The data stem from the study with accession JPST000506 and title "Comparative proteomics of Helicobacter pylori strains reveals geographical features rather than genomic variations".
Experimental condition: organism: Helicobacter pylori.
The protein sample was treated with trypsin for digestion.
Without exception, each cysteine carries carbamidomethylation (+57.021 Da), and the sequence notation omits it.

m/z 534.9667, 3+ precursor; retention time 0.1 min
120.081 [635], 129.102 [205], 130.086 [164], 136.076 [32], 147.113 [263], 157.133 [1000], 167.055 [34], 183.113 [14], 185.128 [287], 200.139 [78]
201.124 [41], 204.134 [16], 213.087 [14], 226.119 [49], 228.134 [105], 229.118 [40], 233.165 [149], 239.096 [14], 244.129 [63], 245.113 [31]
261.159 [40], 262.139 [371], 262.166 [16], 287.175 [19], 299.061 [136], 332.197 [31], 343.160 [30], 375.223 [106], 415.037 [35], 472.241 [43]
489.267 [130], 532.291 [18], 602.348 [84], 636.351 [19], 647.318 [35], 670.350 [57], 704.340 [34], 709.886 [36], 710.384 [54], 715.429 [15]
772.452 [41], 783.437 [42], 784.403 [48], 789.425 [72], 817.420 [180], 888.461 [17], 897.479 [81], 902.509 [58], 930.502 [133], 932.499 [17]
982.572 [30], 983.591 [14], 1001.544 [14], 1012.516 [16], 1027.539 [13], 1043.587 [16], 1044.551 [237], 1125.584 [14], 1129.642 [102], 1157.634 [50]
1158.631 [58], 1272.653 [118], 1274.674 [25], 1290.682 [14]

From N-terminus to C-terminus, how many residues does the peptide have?
Residues: 14.

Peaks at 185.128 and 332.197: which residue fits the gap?
Gap: 147.069 | Match: phenylalanine (F) | Residue mass: 147.068

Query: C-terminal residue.
It is lysine (K).

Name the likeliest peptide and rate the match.
1. ALFLDRDGIINIDK: 99%

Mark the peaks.
- y1, 147.113
- y2, 262.139
- y3, 375.223
- y4, 489.267
- y5, 602.348
- y6, 715.429
- y7, 772.452
- y9, 1043.587
- y11^2, 636.351
- y12^2, 709.886
- b2, 185.128
- b3, 332.197
- b8, 888.461
- b9, 1001.544
- y1-H2O, 129.102
- y1-NH3, 130.086
- y2-H2O, 244.129
- y2-NH3, 245.113
- y4-NH3, 472.241
- a2, 157.133
- int. IN-CO, 200.139
- int. LD-CO, 201.124
- int. IN, 228.134
- int. LD, 229.118
- int. LF-CO, 233.165
- int. LF, 261.159
- int. NID, 343.160
- int. FLDR, 532.291
- imm(F), 120.081
- y12^2 isotope, 710.384

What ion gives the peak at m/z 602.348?
The peak at m/z 602.348 comes from y5, that is, the last 5 residues (INIDK), charge 1+.

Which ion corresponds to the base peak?
The signal at m/z 157.133 corresponds to a2, namely the first 2 residues (AL), charge 1+, minus CO.

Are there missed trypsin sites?
No cut occurred after R6, so the count is 1.